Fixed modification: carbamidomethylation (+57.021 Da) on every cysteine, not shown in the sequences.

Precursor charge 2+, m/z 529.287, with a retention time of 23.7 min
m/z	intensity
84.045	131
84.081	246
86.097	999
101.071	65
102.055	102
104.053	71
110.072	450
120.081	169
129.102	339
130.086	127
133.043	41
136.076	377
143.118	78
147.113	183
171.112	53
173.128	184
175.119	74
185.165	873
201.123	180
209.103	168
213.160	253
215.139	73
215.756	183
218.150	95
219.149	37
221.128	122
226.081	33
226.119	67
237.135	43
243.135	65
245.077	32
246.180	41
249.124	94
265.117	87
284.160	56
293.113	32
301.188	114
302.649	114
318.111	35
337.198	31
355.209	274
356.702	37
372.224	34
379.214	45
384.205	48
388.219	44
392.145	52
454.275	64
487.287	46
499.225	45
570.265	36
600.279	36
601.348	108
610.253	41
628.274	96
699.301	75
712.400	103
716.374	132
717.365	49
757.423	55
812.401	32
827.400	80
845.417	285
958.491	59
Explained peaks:
* 84.045 = imm(E-18)
* 84.081 = imm(K-17)
* 86.097 = imm(L/I)
* 102.055 = imm(E)
* 110.072 = imm(H)
* 120.081 = imm(F)
* 129.102 = y1-18
* 130.086 = y1-17
* 147.113 = y1
* 185.165 = a2
* 201.123 = y2-17
* 209.103 = internal HA
* 213.160 = b2
* 215.139 = internal LE-28
* 218.150 = y2
* 237.135 = internal VH
* 243.135 = internal LE
* 245.077 = internal ED
* 337.198 = y3-18
* 355.209 = y3
* 384.205 = internal FVH
* 392.145 = internal EDF
* 454.275 = y4
* 601.348 = y5
* 716.374 = y6
* 827.400 = y7-18
* 845.417 = y7
* 958.491 = y8
Sequence: VLEDFVHAK - 99%
Calculated monoisotopic mass: 1056.5604 Da
Intensity explained: 67%
Bond coverage: 8 of 8
Protein: ES1 protein mitochondrial (EmuJ_000999800, A0A068YBX1)
Protein positions: 149-157
Precursor neutral mass: 1056.559 Da
Residues whose order the peaks leave open: none

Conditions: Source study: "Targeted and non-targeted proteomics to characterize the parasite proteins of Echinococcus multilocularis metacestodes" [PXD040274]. Sample: Echinococcus multilocularis. Protein cleavage by trypsin. Fragmented using HCD.